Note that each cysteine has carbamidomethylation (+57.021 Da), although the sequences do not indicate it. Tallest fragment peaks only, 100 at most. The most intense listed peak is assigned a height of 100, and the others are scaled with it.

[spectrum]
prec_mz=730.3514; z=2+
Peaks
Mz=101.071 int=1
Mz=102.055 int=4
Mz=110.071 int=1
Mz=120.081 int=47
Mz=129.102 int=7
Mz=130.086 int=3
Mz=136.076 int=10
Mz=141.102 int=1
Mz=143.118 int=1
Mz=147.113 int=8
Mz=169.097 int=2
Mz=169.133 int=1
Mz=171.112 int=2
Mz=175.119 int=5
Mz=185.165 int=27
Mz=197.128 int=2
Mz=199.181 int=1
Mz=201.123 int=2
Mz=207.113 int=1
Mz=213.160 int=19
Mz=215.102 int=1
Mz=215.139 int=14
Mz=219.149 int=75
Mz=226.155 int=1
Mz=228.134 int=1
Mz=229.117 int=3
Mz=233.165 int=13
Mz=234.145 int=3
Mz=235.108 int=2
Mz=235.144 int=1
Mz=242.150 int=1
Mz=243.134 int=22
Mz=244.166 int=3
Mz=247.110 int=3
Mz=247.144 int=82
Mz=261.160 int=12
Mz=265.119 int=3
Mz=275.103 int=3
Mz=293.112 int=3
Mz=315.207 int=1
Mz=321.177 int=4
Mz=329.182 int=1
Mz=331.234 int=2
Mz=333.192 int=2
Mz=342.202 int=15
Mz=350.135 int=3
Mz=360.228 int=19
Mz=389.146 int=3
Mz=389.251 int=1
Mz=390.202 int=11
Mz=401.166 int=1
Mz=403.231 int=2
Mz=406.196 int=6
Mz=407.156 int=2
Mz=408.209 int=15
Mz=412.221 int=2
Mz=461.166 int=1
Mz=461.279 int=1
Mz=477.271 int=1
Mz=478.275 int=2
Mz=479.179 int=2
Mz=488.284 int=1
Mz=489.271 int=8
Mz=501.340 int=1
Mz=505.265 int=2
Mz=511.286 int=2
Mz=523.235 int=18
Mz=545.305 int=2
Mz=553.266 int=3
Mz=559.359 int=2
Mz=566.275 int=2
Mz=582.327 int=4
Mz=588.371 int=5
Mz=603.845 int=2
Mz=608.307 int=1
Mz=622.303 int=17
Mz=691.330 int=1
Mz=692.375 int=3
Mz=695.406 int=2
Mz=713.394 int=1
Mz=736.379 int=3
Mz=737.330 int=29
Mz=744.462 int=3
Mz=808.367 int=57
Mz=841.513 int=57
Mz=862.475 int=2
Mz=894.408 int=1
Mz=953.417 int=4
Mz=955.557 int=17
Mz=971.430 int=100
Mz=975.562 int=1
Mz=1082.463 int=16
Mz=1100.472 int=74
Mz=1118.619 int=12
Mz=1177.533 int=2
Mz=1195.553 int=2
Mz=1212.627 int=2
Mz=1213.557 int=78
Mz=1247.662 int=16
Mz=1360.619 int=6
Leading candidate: VFLEYADVDSSSK [0.99]
Monoisotopic mass: 1458.6878 Da; Error: +0.3 ppm; Share of listed intensity explained: 75%; Cleavages seen: 12 of 12; Precursor neutral mass: 1458.688 Da; Residues the ladder does not order: none
Peak labels: 971.430: y9; 247.144: b2; 1213.557: y11; 219.149: a2; 1100.472: y10; 808.367: y8; 120.081: F immonium; 737.330: y7; 243.134: int LE; 360.228: b3; 523.235: y5; 622.303: y6; 1082.463: y10-H2O; 408.209: y4; 215.139: int LE-CO; 233.165: int FL-CO; 261.160: int FL; 390.202: y4-H2O; 136.076: Y immonium; 489.271: b4; 147.113: y1; 129.102: y1-H2O; 1360.619: y12; 406.196: int LEY; 321.177: y3; 102.055: E immonium; 953.417: y9-H2O; 265.119: int EY-CO; 293.112: int EY; 234.145: y2; 275.103: int EY-H2O; 553.266: int FLEY; 130.086: y1-NH3; 350.135: int YAD; 235.108: int YA; 1195.553: y11-H2O; 479.179: int EYAD; 461.279: a4; 207.113: int YA-CO; 215.102: int DV; 401.166: int ADVD

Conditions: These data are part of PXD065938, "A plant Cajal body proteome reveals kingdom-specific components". The sample analysed here came from Nicotiana benthamiana. Conditions of this sample: material: leaf nuclear fractions and isolated Cajal bodies; extract: fluorescence-activated sorted nuclei and particles, crosslink reversed; method: label-free, Orbitrap Exploris 480, top20 HCD; pooled peak list. Enzyme used for proteolysis: trypsin. Fragment peaks have been charge-reduced to 1+ wherever their charge could be determined.